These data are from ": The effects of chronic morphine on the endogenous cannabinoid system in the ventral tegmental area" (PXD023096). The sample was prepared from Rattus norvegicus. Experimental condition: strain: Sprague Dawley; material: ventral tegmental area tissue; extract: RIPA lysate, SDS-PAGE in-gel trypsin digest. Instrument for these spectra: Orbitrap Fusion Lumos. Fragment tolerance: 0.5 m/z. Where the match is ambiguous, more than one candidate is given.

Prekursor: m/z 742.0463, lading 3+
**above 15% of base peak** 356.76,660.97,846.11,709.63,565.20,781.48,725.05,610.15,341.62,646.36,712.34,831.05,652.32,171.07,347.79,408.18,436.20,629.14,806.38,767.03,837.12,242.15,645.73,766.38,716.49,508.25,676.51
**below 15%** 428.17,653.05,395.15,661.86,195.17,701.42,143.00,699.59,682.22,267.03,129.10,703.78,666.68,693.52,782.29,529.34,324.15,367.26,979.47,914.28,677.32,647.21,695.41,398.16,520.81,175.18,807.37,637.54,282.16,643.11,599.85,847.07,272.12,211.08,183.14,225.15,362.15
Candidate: VAAGHELQPLAIVDQRPSS[Phospho]R, 0.60; or VAAGHELQPLAIVDQRPS[Phospho]SR, 0.40
Species: Rattus norvegicus
Matched peaks (best match): 356.76 y6-H3PO4++ | 660.97 y12-H3PO4++ or y11++ | 846.11 y15-H3PO4++ | 709.63 p-H3PO4+++ | 565.20 b6 | 725.05 y13-H3PO4++ | 341.62 y5++ | 712.34 y6-H3PO4 | 171.07 b2 | 408.18 a5 | 436.20 b5 | 806.38 b8 | 242.15 b3 | 428.17 y4-H3PO4 | 682.22 y5 | 175.18 y1 | 807.37 b8 M+1